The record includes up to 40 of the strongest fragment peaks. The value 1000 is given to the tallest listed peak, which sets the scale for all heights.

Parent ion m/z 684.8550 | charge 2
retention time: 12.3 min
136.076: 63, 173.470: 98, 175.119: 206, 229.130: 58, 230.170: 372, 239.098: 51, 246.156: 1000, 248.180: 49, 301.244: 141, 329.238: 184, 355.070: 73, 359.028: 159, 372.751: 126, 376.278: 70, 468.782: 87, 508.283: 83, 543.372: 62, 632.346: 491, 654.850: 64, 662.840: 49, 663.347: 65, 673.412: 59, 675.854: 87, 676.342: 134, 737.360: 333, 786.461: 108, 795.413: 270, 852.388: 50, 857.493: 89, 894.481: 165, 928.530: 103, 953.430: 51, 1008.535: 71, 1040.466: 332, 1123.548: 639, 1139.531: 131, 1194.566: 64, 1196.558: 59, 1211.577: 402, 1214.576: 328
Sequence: [+229.1629]-VSTDYVNDAR (confident, 99%)
Theoretical neutral mass: 1367.6884 Da
Precursor error: +5.1 ppm
Share of listed intensity explained: 65%
Cleavages seen: 8 of 9
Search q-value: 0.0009
Source protein: glyceraldehyde-3-phosphate dehydrogenase (NADP(+)) (phosphorylating) (CHLRE_07g354200v5, A8JFT3)
Protein positions: 294-303
Neutral mass: 1367.695 Da
Peaks accounted for: 136.076: imm. Y; 175.119: y1; 229.130: y2-NH3; 230.170: whole tag; 246.156: y2; 301.244: a1; 329.238: b1; 632.346: b4; 675.854: parent-H2O 2+; 676.342: parent-NH3 2+; 737.360: y6; 795.413: b5; 852.388: y7; 894.481: b6; 953.430: y8; 1040.466: y9; 1123.548: b8

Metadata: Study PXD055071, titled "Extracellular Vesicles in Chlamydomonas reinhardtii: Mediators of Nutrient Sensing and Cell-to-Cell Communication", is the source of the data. The sample is from Chlamydomonas reinhardtii. Protease for the digest: trypsin. The spectra come from Orbitrap Fusion, and fragmentation was by HCD.